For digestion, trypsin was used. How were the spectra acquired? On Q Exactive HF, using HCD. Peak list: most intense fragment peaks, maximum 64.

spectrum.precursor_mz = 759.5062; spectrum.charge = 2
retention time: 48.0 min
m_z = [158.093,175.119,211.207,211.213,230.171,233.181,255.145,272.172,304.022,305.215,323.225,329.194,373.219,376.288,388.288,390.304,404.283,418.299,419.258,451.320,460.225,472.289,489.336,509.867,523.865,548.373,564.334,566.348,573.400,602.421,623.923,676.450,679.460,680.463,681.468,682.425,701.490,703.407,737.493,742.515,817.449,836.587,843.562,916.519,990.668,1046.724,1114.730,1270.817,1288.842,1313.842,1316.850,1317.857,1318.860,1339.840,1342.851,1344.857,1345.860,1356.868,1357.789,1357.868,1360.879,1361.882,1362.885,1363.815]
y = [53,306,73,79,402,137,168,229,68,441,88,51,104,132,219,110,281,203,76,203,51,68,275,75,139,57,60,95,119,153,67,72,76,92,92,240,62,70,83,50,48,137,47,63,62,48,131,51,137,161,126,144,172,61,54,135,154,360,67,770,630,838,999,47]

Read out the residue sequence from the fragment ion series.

The precursor sits at m/z 759.5062 with charge 2+, so the neutral mass is 1516.998 Da.

In the y series, reading runs from the C-terminus and begins at water plus a proton (19.018):
y1 175.119: +156.101 = R
y2 272.172: +97.053 = P
y3 373.219: +101.047 = T
y4 472.289: +99.070 = V
y6 682.425: +210.136 = maybe L/I + P; order not shown
y7 1114.730: +432.305 = K(+304.21)
What remains between the final y ion and the whole peptide (MH+)? 403.28 = V with the terminal +304.21

b series from the N-terminal end, starting value H+ (1.007):
b1 404.283: +403.276 = V with the terminal +304.21
b2 836.587: +432.304 = K(+304.21)
b4 1046.724: +210.137 = maybe L/I + P; order not shown

These steps get as far as [TMTpro]-VK[TMTpro]{210.137}VTPR, leaving the gaps open.

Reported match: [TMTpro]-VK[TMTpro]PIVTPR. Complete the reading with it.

PI weighs 210.137, for the gap of 210.137.
Peptide mass: 1516.995 Da (calculated).

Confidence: 0.99
Fragment assignments: 175.12 = y(1), 272.17 = y(2), 373.22 = y(3), 472.29 = y(4), 682.43 = y(6), 1114.73 = y(7), 404.28 = b(1), 836.59 = b(2), 1046.72 = b(4), 523.87 = b(4) 2+, 573.40 = b(5) 2+, 623.92 = b(6) 2+, 158.09 = y(1)-NH3, 255.15 = y(2)-NH3, 376.29 = a(1), 742.52 = int(K[TMTpro]PIV), 305.22 = tag ion